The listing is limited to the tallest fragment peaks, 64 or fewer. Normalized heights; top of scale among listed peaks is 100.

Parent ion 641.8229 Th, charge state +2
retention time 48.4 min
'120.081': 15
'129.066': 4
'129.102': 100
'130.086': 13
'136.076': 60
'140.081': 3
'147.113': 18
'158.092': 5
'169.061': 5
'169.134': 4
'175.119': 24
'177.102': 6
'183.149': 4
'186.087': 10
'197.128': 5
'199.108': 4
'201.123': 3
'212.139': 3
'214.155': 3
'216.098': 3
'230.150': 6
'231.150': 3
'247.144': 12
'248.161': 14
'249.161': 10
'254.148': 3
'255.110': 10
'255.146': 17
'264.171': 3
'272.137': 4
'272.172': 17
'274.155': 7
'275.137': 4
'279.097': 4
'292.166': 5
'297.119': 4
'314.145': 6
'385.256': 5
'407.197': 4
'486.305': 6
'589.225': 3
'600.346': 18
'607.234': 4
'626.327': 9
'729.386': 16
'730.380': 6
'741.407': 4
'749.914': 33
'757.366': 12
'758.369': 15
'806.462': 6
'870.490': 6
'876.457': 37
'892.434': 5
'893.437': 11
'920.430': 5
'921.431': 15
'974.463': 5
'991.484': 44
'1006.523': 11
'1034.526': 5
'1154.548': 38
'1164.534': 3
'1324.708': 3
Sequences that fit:
  KYDFENTLPR (very high)
Chemical formula: C58H87N15O18
Bond coverage: 9 of 9
Source protein: cysteine-S-conjugate beta-lyase (TDE_2410, Q73JK8)
Species: Treponema denticola
Observed mass: 1281.631 Da
Residues the ladder does not order: none
Annotation: {"Imm-F": 120.08, "Imm-Y": 136.08, "y1-NH3": 158.09, "y1": 175.12, "int(NT)": 216.10, "y2-NH3": 255.15, "a2": 264.17, "y2": 272.17, "b2-H2O": 274.16, "b2-NH3": 275.14, "int(YD)": 279.10, "b2": 292.17, "y3": 385.26, "y4": 486.31, "y5": 600.35, "y6": 729.39, "y7": 876.46, "y8-NH3": 974.46, "y8": 991.48, "y9": 1154.55}

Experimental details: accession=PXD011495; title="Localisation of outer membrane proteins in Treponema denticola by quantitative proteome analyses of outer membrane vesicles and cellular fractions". Origin (species): Treponema denticola ATCC 35405. Recorded for this sample: strain: ATCC 35405. The protease used was trypsin. Mass spectrometer used: Q Exactive.